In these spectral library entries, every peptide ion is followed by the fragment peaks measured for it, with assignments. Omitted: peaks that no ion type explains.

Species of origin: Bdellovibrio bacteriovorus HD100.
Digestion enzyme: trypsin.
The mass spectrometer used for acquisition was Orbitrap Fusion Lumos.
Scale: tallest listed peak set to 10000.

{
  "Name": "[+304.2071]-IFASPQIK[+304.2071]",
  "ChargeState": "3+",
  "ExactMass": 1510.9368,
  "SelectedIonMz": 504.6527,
  "Mz": [226.118, 305.214, 313.150, 386.747, 390.303, 395.261, 418.298, 451.319, 537.371, 564.403, 565.364, 608.409, 636.403, 674.453, 675.435, 692.462, 695.439, 705.424, 723.435, 789.513, 948.547],
  "y": [3445, 1334, 299, 1409, 1707, 1689, 5132, 10000, 450, 6772, 4380, 684, 5591, 404, 2146, 1267, 1147, 2457, 5840, 716, 777],
  "assignment": ["internal PQ", "whole tag", "internal SPQ", "y4-NH3 2+", "a1", "y4 2+", "b1", "y1", "a2", "y2", "b2", "a3", "b3", "y3-H2O", "y3-NH3", "y3", "a4", "b4-H2O", "b4", "y4", "b6"]
}
Conf.: secure, 99%

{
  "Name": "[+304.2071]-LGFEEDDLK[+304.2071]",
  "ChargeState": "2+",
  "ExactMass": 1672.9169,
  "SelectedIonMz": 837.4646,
  "Mz": [305.215, 390.303, 418.298, 451.320, 475.320, 564.404, 594.394, 622.388, 679.430, 751.430, 794.454, 828.462, 880.475, 923.500, 995.499, 1052.545, 1110.526, 1199.609, 1223.611, 1256.630],
  "y": [3669, 3131, 7123, 6805, 2414, 8677, 1555, 2291, 4664, 3559, 2305, 2096, 2155, 2805, 4772, 1904, 10000, 956, 3597, 5605],
  "assignment": ["whole tag", "a1", "b1", "y1", "b2", "y2", "a3", "b3", "y3", "b4", "y4", "precursor-H2O 2+", "b5", "y5", "b6", "y6", "b7", "y7", "b8", "y8"]
}
Conf.: secure, 99%

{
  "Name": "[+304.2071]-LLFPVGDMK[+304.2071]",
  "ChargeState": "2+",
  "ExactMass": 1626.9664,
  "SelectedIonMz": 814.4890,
  "Mz": [305.214, 390.304, 418.298, 451.320, 531.382, 582.361, 650.454, 678.450, 754.408, 950.529, 1097.598],
  "y": [7619, 3041, 8124, 7572, 7532, 4099, 2107, 7539, 3521, 10000, 2821],
  "assignment": ["whole tag", "a1", "b1", "y1", "b2", "y2", "a3", "b3", "y4", "y6", "y7"]
}
Conf.: secure, 99%